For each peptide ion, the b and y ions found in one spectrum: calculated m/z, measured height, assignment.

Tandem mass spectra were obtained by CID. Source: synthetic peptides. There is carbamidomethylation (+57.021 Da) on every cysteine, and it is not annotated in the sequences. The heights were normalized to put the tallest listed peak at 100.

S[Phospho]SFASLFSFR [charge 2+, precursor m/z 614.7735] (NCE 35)
255.038		1 b2
322.187		11 y2
402.106		50 b3
409.219		49 y3
473.143		17 b4
487.758		5 y8 2+
556.288		100 y4
560.175		10 b5
669.372		29 y5
673.259		5 b6
756.404		55 y6
820.328		9 b7
827.441		36 y7
907.360		1 b8
974.509		4 y8
1054.428		2 b9

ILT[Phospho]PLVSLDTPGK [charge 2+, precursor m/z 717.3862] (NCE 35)
204.134		2 y2
227.175		9 b2
301.187		40 y3
315.676		3 y6 2+
359.193		2 y7 2+
402.235		25 y4
408.189		49 b3
465.269		2 y9 2+
505.242		4 b4
513.795		7 y10 2+
517.262		19 y5
604.302		27 y11 2+
618.326		11 b5
630.346		24 y6
660.844		35 y12 2+
804.427		1 b7
816.446		28 y8
917.511		3 b8
929.530		6 y9
1026.583		100 y10
1032.538		12 b9
1133.585		15 b10
1207.597		19 y11
1287.660		5 b12
1320.681		1 y12

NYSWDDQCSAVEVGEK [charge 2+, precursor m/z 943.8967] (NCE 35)
278.114		8 b2
333.177		54 y3
365.146		10 b3
432.245		40 y4
551.225		4 b4
561.288		98 y5
660.356		46 y6
666.252		14 b5
668.788		4 y12 2+
731.393		24 y7
761.828		22 y13 2+
781.279		16 b6
805.344		100 y14 2+
818.425		56 y8
886.875		26 y15 2+
909.337		20 b7
978.456		52 y9
1069.368		12 b8
1106.515		38 y10
1156.400		4 b9
1221.542		66 y11
1227.437		16 b10
1326.505		46 b11
1336.568		94 y12
1455.548		26 b12
1522.648		48 y13
1554.617		62 b13
1609.680		44 y14
1611.638		6 b14
1740.681		12 b15

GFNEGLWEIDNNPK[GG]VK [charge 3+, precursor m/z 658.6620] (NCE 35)
205.097		4 b2
246.181		1 y2
293.190		1 y4 2+
319.140		3 b3
407.233		1 y6 2+
448.183		6 b4
464.746		4 y7 2+
488.319		3 y3
521.288		6 y8 2+
585.372		16 y4
585.809		15 y9 2+
618.288		4 b6
678.849		21 y10 2+
699.415		3 y5
735.391		8 y11 2+
763.902		77 y12 2+
804.367		2 b7
813.458		6 y6
828.423		24 y13 2+
885.444		100 y14 2+
914.437		2 b15 2+
928.485		4 y7
933.410		1 b8
1041.569		2 y8
1170.611		1 y9

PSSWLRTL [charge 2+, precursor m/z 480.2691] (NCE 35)
185.092		31 b2
233.150		7 y2
272.124		13 b3
344.711		3 y5 2+
364.198		38 b6 2+
388.227		3 y6 2+
389.251		35 y3
414.722		47 b7 2+
431.743		3 y7 2+
458.203		33 b4
502.335		58 y4
571.287		5 b5
688.414		47 y5
727.389		12 b6
775.446		100 y6
828.436		16 b7
862.478		47 y7

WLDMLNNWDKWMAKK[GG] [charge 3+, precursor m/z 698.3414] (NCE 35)
261.156		3 y1
300.171		6 b2
389.251		3 y2
415.198		3 b3
453.255		4 y6 2+
460.288		8 y3
510.768		1 y7 2+
546.238		2 b4
591.328		7 y4
603.808		2 y8 2+
658.808		1 b10 2+
659.322		3 b5
660.830		7 y9 2+
717.851		9 y10 2+
751.848		1 b11 2+
774.393		7 y11 2+
777.408		5 y5
817.368		2 b12 2+
839.913		5 y12 2+
852.887		1 b13 2+
897.427		100 y13 2+
905.503		1 y6
916.934		1 b14 2+
953.969		12 y14 2+

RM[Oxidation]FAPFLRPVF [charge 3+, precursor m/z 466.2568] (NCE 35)
166.086		9 y1
226.110		3 b3 2+
261.628		20 b4 2+
304.144		2 b2
310.155		17 b5 2+
316.200		4 y5 2+
362.207		7 y3
383.689		10 b6 2+
389.734		2 y6 2+
438.261		66 y7 2+
440.231		15 b7 2+
451.212		22 b3
518.309		33 y4
522.249		32 b4
566.808		5 b9 2+
616.342		100 b10 2+
619.302		2 b5
631.393		22 y5
766.370		9 b6
778.461		7 y6
875.514		17 y7